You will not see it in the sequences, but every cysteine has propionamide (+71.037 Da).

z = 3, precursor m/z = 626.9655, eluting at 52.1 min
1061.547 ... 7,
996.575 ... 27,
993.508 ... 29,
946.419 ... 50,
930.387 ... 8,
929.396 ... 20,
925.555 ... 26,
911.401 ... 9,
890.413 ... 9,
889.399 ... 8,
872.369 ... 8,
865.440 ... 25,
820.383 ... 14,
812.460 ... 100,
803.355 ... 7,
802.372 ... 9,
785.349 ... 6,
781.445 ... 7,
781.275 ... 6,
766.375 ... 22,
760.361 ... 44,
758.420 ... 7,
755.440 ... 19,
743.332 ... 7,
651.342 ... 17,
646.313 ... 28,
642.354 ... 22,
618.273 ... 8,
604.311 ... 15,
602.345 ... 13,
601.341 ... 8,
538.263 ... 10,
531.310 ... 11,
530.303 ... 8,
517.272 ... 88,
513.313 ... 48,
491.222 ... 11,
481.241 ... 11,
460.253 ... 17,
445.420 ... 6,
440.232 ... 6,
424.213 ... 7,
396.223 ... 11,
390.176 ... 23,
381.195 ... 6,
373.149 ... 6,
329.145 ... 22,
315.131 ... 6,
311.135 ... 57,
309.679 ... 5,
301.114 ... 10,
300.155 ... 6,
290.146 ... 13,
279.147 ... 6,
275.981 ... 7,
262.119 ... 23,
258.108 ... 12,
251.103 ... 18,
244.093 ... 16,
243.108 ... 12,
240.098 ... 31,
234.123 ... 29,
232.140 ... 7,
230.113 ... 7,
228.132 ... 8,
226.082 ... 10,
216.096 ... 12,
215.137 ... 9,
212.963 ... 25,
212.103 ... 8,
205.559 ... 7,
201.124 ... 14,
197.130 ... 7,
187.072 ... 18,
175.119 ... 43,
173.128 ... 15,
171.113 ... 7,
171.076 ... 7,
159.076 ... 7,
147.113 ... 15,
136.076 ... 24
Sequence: FNQTLTDIGENEGGIDR
Match confidence: 0.99
Formula: C78H123N23O31
Theoretical neutral mass: 1877.8755 Da
Error: -0.5 ppm
Matched intensity: 37%
Bond coverage: 13 of 16
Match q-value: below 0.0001
Precursor neutral mass: 1877.875 Da
Order not shown by the fragments: F1-N2, T6-D7, G14-I15
Annotation: 517.272 y5; 946.419 y9; 760.361 y7; 175.119 y1; 234.123 a2; 646.313 y6; 390.176 b3; 262.119 b2; 929.396 y9-NH3; 460.253 y4; 244.093 internal EGG; 604.311 b5; 820.383 b7; 290.146 y2; 491.222 b4; 226.082 internal EGG-H2O; 301.114 internal GEN; 802.372 b7-H2O; 889.399 y8; 872.369 y8-NH3; 228.132 internal GGI; 803.355 b7-NH3; 743.332 y7-NH3; 300.155 internal IGE; 373.149 b3-NH3
Probably co-isolated: EQALGLEPALGR, charge 2, m/z 627.35; its peaks: 232.140 y2; 258.108 b2; 329.145 b3; 513.313 y5; 642.354 y6; 755.440 y7; 812.460 y8; 996.575 y10

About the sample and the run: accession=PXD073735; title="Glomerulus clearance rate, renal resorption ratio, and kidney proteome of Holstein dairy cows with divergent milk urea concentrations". Sample: Bos taurus. Enzyme used for proteolysis: trypsin. Instrument used: Q Exactive HF.